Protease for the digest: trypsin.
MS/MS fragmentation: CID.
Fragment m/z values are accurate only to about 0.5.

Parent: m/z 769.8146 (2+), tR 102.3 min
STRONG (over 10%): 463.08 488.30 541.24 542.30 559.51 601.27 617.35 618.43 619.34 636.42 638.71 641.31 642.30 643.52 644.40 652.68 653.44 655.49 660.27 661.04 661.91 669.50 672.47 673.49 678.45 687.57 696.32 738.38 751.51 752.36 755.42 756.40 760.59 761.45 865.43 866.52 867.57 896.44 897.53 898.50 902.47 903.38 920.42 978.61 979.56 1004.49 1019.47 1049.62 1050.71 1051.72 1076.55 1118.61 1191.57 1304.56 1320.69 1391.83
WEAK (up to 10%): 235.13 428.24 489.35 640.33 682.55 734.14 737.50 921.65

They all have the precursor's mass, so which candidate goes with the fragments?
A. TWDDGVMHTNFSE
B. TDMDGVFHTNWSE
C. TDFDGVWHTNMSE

Option: B; peptide: TDMDGVFHTNWSE. Match counts for b and y ions: 7 for A, 17 for B and 6 for C.

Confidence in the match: 99%
Fragment annotation: 235.13 = y2 | 636.42 = y5 | 920.42 = y7 | 1019.47 = y8 | 1076.55 = y9 | 1191.57 = y10 | 661.91 = y11++ | 463.08 = b4 | 903.38 = b8 | 1004.49 = b9 | 1118.61 = b10 | 1304.56 = b11 | 696.32 = b12++ | 755.42 = y6-H2O | 902.47 = y7-H2O | 601.27 = b6-H2O | 738.38 = a7 | 760.59 = precursor-H2O++